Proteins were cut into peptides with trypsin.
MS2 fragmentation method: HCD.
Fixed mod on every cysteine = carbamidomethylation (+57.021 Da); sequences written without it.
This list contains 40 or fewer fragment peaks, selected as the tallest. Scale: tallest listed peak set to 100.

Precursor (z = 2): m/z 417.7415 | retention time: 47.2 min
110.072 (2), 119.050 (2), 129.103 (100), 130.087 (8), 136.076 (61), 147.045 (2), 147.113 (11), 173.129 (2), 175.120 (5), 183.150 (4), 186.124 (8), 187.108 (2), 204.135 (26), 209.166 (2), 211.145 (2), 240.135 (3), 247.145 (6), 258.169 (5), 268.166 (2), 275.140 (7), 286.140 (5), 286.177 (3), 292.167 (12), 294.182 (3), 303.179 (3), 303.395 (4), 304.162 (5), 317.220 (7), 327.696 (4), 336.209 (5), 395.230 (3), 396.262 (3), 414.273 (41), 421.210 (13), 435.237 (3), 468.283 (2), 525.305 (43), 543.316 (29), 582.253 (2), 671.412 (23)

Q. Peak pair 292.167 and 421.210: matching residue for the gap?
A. A residue mass of 129.043, that of glutamate (E), matches the observed gap of 129.043.

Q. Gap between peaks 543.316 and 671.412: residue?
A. Observed difference: 128.096. Matching residue: lysine (K). Residue mass: 128.095.

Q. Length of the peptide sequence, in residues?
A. It contains 7 residues.

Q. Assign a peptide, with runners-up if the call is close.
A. YKEPLGK
Estimated confidence: confident

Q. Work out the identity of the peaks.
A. 129.10 (y1-H2O) | 130.09 (y1-NH3) | 136.08 (immonium Y) | 147.11 (y1) | 183.15 (int(PL-CO)) | 186.12 (y2-H2O) | 187.11 (y2-NH3) | 204.14 (y2) | 211.15 (int(PL)) | 268.17 (int(PLG)) | 275.14 (b2-NH3) | 292.17 (b2) | 317.22 (y3) | 327.70 (y6-NH3 2+) | 336.21 (y6 2+) | 396.26 (y4-H2O) | 414.27 (y4) | 421.21 (b3) | 468.28 (int(KEPL)) | 525.31 (y5-H2O) | 543.32 (y5) | 671.41 (y6)

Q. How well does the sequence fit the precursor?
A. That is an error of +4.5 ppm, since the calculated m/z is 417.7396.